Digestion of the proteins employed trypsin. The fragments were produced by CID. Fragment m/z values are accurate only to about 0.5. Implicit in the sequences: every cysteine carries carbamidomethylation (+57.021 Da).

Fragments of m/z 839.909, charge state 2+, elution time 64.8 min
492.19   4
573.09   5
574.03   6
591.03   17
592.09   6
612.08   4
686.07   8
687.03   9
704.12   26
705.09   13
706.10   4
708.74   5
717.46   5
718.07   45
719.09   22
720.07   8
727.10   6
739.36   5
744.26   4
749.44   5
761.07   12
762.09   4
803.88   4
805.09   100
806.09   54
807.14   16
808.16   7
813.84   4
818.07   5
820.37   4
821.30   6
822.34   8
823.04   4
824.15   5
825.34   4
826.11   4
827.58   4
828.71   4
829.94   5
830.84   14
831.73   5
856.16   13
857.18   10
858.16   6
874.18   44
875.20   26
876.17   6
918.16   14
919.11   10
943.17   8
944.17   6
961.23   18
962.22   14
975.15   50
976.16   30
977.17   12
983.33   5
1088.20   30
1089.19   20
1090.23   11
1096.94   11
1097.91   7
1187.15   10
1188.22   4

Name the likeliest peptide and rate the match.
1) FDTQVLGLSPEDAMR | confident, 99%

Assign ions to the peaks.
573.09 is b5-H2O, 574.03 is b5-NH3, 591.03 is b5, 592.09 is b5 iso1, 686.07 is b6-H2O, 687.03 is b6-NH3, 704.12 is b6, 705.09 is b6 iso1, 708.74 is y13²⁺, 718.07 is y6, 719.09 is y6 iso1, 761.07 is b7, 762.09 is b7 iso1, 805.09 is y7, 806.09 is y7 iso1, 830.84 is parent-H2O²⁺, 856.16 is b8-H2O, 874.18 is b8, 875.20 is b8 iso1, 918.16 is y8, 919.11 is y8 iso1, 943.17 is b9-H2O, 961.23 is b9, 975.15 is y9, 976.16 is y9 iso1, 1088.20 is y10, 1089.19 is y10 iso1

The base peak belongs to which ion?
The ion y7 accounts for m/z 805.09: the last 7 residues (SPEDAMR), charge 1+.

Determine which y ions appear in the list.
y6, y7, y8, y9, y10 and y13.